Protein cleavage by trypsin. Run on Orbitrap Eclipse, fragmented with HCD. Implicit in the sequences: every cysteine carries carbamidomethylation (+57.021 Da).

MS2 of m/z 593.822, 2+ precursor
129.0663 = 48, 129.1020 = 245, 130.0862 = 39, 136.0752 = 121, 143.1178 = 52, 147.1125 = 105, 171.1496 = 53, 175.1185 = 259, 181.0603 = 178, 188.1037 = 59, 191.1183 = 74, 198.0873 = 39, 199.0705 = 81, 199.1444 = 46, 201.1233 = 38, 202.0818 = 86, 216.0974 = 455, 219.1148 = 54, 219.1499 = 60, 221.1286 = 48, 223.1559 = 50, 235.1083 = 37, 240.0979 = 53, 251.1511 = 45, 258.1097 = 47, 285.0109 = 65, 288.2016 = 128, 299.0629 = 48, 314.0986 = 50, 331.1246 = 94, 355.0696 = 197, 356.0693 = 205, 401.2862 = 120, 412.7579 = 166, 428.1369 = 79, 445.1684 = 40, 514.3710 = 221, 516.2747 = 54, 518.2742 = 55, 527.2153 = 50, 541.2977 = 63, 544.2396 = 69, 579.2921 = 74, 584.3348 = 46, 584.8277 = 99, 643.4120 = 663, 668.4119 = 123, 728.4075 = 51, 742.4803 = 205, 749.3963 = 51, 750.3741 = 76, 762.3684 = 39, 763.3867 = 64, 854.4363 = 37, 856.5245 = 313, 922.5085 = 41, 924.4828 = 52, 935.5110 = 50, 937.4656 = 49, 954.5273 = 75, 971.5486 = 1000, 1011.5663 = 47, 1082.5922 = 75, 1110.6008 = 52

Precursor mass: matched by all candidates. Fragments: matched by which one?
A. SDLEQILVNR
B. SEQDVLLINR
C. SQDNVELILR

Best fit: C
b and y ions matched to peaks: 1 for A, 1 for B and 12 for C.

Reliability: very high, 99%
Peak annotations: 175.1185 -> y1, 188.1037 -> a2, 198.0873 -> b2-H2O, 199.0705 -> b2-NH3, 216.0974 -> b2, 288.2016 -> y2, 314.0986 -> b3-NH3, 331.1246 -> b3, 401.2862 -> y3, 428.1369 -> b4-NH3, 445.1684 -> b4, 514.3710 -> y4, 541.2977 -> y9-H2O^2, 544.2396 -> b5, 643.4120 -> y5, 742.4803 -> y6, 856.5245 -> y7, 954.5273 -> y8-NH3, 971.5486 -> y8, 1082.5922 -> y9-NH3